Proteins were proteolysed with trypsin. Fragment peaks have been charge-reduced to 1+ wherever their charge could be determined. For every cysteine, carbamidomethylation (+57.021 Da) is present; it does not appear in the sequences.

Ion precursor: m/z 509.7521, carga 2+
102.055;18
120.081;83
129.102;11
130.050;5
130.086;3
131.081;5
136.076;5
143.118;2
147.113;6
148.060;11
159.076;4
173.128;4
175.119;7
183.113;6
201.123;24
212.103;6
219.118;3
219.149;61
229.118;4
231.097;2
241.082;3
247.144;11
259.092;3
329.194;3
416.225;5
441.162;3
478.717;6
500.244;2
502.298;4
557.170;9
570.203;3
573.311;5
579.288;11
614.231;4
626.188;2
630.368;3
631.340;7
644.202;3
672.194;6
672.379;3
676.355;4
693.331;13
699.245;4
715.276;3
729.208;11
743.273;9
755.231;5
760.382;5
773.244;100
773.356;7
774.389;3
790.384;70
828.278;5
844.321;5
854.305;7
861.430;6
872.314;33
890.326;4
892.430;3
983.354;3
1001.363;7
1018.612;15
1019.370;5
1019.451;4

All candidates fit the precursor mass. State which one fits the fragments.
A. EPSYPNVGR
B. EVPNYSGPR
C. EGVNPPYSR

B, EVPNYSGPR. Matched b and y fragment ions: 1 for A, 7 for B and 1 for C.

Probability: 0.99
Labelled peaks: a1+ at 102.06; imm. Y at 136.08; y1+ at 175.12; a2+ at 201.12; b2+ at 229.12; y3+ at 329.19; y4+ at 416.23; y5+ at 579.29; y6+ at 693.33; y7-NH3+ at 773.36; y7+ at 790.38